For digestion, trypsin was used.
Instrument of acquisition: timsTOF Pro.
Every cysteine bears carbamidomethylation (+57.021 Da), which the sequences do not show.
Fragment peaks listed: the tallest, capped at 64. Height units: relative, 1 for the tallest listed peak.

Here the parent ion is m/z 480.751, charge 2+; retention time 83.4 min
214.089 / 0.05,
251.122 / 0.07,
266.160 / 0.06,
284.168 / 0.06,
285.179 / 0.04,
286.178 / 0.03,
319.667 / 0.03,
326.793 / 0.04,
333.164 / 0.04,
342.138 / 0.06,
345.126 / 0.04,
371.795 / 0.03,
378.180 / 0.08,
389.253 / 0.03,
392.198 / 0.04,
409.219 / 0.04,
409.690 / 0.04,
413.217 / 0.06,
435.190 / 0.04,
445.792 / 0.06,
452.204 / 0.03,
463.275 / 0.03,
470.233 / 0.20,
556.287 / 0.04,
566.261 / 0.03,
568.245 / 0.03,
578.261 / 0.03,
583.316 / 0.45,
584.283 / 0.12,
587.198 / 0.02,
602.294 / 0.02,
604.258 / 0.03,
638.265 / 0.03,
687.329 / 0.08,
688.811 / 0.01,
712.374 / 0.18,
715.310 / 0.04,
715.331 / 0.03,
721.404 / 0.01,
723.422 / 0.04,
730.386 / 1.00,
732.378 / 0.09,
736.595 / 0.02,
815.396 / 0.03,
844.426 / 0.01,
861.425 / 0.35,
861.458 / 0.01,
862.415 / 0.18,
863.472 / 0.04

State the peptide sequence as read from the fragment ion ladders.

The precursor sits at m/z 480.751 with charge 2+, so the neutral mass is 959.487 Da.

y series, reading in from the C-terminus, initial value water plus a proton (19.018):
y2 284.168: +265.150 = a gap that fits H + K (order open)
y3 413.217: +129.049 = E
y4 470.233: +57.016 = G
y5 583.316: +113.083 = L/I
y6 730.386: +147.070 = F
y7 861.425: +131.039 = M
Last y ion to whole peptide (MH+): 99.07 = V

Reading, N- to C-terminus: VMFLGE<265.150> (unresolved stretches are given as masses). I and L are not distinguished.

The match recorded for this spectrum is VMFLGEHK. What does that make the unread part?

Gap 265.150 -> HK (265.154)
Whole peptide: calculated 959.490 Da, measured 959.487.

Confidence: 0.99
Ion assignments: y2-H2O 266.160, y2 284.168, b3 378.180, internal MFL 392.198, y3 413.217, y4 470.233, y5 583.316, y6-H2O 712.374, y6 730.386, y7 861.425